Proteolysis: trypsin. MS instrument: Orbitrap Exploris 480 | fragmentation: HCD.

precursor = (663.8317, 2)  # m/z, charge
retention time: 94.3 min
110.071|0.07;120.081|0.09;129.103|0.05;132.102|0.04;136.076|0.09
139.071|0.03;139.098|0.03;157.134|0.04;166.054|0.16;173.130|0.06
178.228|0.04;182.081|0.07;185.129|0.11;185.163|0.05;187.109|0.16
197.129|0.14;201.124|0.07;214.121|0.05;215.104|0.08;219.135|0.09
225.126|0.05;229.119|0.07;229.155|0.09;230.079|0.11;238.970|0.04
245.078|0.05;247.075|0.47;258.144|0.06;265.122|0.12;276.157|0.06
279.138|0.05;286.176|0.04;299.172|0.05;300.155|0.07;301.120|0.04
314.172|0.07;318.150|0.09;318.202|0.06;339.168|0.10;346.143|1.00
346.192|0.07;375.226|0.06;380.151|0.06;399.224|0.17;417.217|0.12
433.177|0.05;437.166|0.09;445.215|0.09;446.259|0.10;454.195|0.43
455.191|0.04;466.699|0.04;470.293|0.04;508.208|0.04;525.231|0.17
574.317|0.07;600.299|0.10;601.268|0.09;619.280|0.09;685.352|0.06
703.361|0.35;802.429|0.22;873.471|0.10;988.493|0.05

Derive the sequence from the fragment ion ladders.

Precursor (2+) at m/z 663.8317: neutral mass 1325.649 Da.

y ladder, read from the C-terminal end, beginning with water plus a proton (19.018):
y2 276.157: +257.139 = a mass that would fit E + K, or R + T
y3 375.226: +99.069 = V
y4 446.259: +71.033 = A
y5 574.317: +128.058 = Q
y6 703.361: +129.044 = E
y7 802.429: +99.068 = V
y8 873.471: +71.042 = A
y9 988.493: +115.022 = D
Between the last y ion and the whole peptide (MH+): 338.16 = an open gap

Beginning at a proton (1.007), read the b ions from the N-terminus:
b? 225.126: +224.119 = an open gap
b? 339.168: +114.042 = N
b? 454.195: +115.027 = D
b? 525.231: +71.036 = A

Combined: [224.119]NDAVEQAV[257.139]. These steps give only the mass of each gap.

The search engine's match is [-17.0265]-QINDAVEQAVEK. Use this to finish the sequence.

224.119 = [-17.0265]-QI (calculated 224.116)
257.139 = EK (calculated 257.138)
The peptide's calculated mass is 1325.646 Da.

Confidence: 0.99
Peak annotations: {"129.10": "y1-H2O+", "197.13": "a2+", "225.13": "b2+", "258.14": "y2-H2O+", "276.16": "y2+", "299.17": "int QAV", "300.16": "int AVE", "339.17": "b3+", "375.23": "y3+", "437.17": "b4-NH3+", "446.26": "y4+", "454.20": "b4+", "508.21": "b5-NH3+", "525.23": "b5+", "574.32": "y5+", "685.35": "y6-H2O+", "703.36": "y6+", "802.43": "y7+", "873.47": "y8+", "988.49": "y9+"}